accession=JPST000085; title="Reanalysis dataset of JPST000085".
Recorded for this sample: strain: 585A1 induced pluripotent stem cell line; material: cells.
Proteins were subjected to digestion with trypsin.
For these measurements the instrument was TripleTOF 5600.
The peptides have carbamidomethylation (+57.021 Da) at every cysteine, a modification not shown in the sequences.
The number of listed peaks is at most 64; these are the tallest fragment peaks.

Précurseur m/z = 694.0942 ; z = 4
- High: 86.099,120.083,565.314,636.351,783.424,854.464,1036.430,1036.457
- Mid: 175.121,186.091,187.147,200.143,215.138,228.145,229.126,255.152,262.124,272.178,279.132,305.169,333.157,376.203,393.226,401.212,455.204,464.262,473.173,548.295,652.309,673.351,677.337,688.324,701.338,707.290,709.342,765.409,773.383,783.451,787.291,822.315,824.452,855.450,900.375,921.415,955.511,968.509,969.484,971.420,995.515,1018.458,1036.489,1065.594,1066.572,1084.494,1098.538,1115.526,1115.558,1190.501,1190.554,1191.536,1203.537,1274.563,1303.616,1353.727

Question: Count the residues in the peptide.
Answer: 26 residues.

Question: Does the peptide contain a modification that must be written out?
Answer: None.

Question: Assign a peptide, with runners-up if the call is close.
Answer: TLGEYHGYDPGINAGIFNAFATAAFR - high

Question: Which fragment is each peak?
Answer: immonium L/I at 86.099; immonium F at 120.083; y1 at 175.121; a2 at 187.147; b2 at 215.138; internal FNA at 333.157; y3-NH3 at 376.203; y3 at 393.226; b4 at 401.212; y4 at 464.262; y5-NH3 at 548.295; y5 at 565.314; y6 at 636.351; b12²⁺ at 652.309; b6 at 701.338; b13²⁺ at 709.342; y7-H2O at 765.409; y7 at 783.424; y8 at 854.464; b8 at 921.415; y9 at 968.509; b9 at 1036.430; y10-NH3 at 1098.538; y10 at 1115.558; b11 at 1190.501; b12 at 1303.616

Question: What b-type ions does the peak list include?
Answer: b2, b4, b6, b8, b9, b11, b12 and b13.